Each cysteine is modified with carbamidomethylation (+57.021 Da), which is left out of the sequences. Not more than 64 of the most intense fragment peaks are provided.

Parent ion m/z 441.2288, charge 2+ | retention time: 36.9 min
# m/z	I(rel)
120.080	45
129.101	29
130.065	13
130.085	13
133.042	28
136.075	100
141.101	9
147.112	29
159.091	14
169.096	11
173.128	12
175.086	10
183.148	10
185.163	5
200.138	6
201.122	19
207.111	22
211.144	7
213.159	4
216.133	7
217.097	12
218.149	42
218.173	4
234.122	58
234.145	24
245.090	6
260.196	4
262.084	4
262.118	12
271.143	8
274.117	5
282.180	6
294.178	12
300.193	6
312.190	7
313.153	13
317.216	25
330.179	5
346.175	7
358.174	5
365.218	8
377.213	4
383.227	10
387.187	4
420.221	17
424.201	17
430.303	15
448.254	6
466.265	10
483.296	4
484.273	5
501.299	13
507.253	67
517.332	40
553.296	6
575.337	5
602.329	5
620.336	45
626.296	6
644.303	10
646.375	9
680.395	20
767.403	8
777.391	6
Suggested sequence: NFISWSK, confident
Modifications: none
Chemical formula: C42H60N10O11
Intensity explained: 38%
Bond coverage: 6 of 6
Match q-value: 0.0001
Neutral mass: 880.443 Da
Order taken from the database: none
Peak identities:
147.112,y1
234.145,y2
420.221,y3
507.253,y4
620.336,y5
767.403,y6
262.118,b2
129.101,y1-H2O
130.085,y1-NH3
216.133,y2-H2O
602.329,y5-H2O
245.090,b2-NH3
358.174,b3-NH3
234.122,a2
120.080,Imm-F
159.091,Imm-W

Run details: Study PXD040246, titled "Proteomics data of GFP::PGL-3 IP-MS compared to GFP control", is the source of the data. In terms of species, the sample is from Caenorhabditis elegans. The sample: material: embryos; treatment: heat stress (26 °C); extract: GFP-Trap immunoprecipitation. The protein sample was treated with trypsin for digestion. Instrument and fragmentation method: Orbitrap Exploris 480, HCD.